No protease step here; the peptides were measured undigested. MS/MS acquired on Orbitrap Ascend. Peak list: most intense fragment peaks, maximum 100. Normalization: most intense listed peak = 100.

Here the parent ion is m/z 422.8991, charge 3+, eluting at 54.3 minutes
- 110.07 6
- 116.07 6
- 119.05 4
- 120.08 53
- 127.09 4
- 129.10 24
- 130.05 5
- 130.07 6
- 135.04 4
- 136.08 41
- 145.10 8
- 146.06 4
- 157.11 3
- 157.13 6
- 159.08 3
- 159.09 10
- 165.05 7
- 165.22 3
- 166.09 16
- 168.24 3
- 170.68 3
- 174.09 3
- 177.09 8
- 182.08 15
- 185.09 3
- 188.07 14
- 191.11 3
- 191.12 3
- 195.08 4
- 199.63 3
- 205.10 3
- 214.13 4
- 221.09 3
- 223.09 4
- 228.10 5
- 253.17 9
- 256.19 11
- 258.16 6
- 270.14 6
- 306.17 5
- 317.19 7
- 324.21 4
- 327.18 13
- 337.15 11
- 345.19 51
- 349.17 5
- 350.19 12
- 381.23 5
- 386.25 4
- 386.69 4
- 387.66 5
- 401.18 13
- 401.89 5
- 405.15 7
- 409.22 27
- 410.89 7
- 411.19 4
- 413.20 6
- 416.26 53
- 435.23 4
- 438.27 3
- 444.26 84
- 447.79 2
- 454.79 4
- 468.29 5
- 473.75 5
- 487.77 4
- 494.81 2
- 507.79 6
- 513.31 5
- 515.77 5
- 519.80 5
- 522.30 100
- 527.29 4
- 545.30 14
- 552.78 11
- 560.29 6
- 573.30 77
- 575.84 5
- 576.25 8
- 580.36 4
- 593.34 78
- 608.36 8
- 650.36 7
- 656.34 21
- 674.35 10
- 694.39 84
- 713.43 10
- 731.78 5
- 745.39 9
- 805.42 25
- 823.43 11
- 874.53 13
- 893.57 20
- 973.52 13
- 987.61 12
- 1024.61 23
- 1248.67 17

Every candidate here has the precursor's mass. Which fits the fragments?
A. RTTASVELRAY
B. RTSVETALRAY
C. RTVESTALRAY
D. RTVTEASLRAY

The answer is B, RTSVETALRAY.

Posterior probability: 0.99
Ions assigned:
522.30	y4
694.39	y6
444.26	b4
593.34	y5
573.30	b5
416.26	a4
345.19	b3
136.08	imm Y
409.22	y3
805.42	y7-H2O
656.34	b6-H2O
182.08	y1
545.30	a5
327.18	b3-H2O
823.43	y7
674.35	b6
745.39	b7
317.19	a3
258.16	b2
507.79	b9++